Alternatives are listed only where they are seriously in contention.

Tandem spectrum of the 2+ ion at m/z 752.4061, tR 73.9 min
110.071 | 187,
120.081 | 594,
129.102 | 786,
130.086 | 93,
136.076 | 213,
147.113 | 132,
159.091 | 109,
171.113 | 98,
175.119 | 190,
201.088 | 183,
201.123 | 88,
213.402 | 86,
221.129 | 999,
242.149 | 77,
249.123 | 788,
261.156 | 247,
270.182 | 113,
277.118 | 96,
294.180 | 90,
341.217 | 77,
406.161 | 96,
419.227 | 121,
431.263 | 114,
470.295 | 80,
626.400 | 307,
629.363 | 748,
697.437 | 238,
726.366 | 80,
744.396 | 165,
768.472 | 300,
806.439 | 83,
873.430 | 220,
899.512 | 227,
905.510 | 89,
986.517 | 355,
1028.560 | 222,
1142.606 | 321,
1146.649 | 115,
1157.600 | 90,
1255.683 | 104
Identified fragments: 147.11: y1; 261.16: y2; 431.26: y4; 629.36: y6; 744.40: y7; 873.43: y8; 986.52: y9; 1142.61: y11; 1255.68: y12; 249.12: b2; 419.23: b4; 129.10: y1-H2O; 130.09: y1-NH3; 221.13: a2; 171.11: int. IG; 270.18: int. IGV; 120.08: immonium F
Ranking: {"TFIGVLEDPTGINK": "99%"}
Mods: none | Calculated mass: 1502.7981 Da | Matched intensity: 64% | Cleavages seen: 10 of 13 | Residues whose order the peaks leave open: T1-F2, P9-T10, G11-I12
Probably co-isolated: AEFEEMAAPLLQR (2+), giving 175.12: y1; 201.09: b2; 626.40: y5; 697.44: y6; 768.47: y7; 899.51: y8; 1028.56: y9; 1157.60: y10

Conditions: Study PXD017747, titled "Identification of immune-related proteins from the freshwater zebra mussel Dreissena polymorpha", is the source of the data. This sample is of Dreissena polymorpha origin. The protease used was trypsin. The instrument used was Q Exactive HF.